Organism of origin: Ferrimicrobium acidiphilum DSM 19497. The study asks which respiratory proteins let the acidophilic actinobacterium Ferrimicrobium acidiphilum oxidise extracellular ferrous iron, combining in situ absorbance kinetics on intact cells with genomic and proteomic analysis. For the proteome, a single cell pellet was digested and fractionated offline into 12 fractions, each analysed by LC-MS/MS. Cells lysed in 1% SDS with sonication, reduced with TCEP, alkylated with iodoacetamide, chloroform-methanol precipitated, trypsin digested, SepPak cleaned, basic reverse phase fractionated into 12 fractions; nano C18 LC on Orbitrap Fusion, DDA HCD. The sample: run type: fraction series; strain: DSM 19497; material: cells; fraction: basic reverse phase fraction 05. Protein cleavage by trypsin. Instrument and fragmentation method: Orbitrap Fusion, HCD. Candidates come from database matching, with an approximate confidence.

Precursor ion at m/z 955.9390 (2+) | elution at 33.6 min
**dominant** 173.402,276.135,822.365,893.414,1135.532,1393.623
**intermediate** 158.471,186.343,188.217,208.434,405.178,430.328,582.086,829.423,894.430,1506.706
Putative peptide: FQELEEQ(+0.98)LAAM(+15.99)EAEGAK - 90%
Molecular formula: C81H127N19O32S; Theoretical neutral mass: 1909.8615 Da; Error: +1.0 ppm; Matched intensity: 51%; Backbone bonds with an ion: 6 of 16; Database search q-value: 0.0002; Organism: Ferrimicrobium acidiphilum; Observed mass: 1909.863 Da; Residues the ladder does not order: F1-Q2, Q7-L8, A10-K17
Fragment annotation:
y8+ 822.365
y9+ 893.414
y11+ 1135.532
y13+ 1393.623
y14+ 1506.706
b2+ 276.135
b3+ 405.178